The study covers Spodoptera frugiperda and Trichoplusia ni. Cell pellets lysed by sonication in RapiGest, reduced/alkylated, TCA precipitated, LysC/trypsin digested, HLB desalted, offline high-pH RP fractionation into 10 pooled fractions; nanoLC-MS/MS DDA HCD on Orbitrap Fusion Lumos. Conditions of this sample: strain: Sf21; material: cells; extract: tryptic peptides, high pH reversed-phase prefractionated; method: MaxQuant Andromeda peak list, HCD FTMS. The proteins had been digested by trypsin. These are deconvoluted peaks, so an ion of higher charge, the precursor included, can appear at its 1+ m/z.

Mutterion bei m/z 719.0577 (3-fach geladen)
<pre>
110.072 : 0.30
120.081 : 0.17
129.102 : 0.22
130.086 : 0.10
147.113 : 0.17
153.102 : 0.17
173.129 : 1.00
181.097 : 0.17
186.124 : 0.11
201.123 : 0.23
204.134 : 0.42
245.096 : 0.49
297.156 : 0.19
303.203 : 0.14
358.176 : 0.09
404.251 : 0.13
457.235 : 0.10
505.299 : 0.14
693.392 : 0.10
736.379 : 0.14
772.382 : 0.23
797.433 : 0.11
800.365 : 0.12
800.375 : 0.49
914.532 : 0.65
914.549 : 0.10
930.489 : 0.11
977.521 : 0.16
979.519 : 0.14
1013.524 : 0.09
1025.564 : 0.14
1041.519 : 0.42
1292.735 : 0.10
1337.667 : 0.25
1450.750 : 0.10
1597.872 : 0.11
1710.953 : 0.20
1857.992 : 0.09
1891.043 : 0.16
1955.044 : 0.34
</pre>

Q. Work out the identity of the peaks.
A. y1 = 147.113 | y2 = 204.134 | y3 = 303.203 | y4 = 404.251 | y5 = 505.299 | y9 = 914.532 | y12 = 1292.735 | y15 = 1597.872 | y16 = 1710.953 | y17 = 1857.992 | y18 = 1955.044 | b2 = 201.123 | y1-H2O = 129.102 | y1-NH3 = 130.086 | y2-H2O = 186.124 | y10-NH3 = 1025.564 | y18-CH4SO = 1891.043 | a2 = 173.129 | PM(+15.99) internal = 245.096 | QPA internal = 297.156 | H immonium = 110.072 | F immonium = 120.081

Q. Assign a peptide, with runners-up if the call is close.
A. SLPM(+15.99)LGFTHLQPAQLTTVGK - almost certain, 99%

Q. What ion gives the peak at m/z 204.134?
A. m/z 204.134 is identified as y2, representing the last 2 residues (GK), charge 1+.

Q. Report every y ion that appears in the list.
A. y1, y2, y3, y4, y5, y9, y12, y15, y16, y17 and y18.

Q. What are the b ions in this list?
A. b2.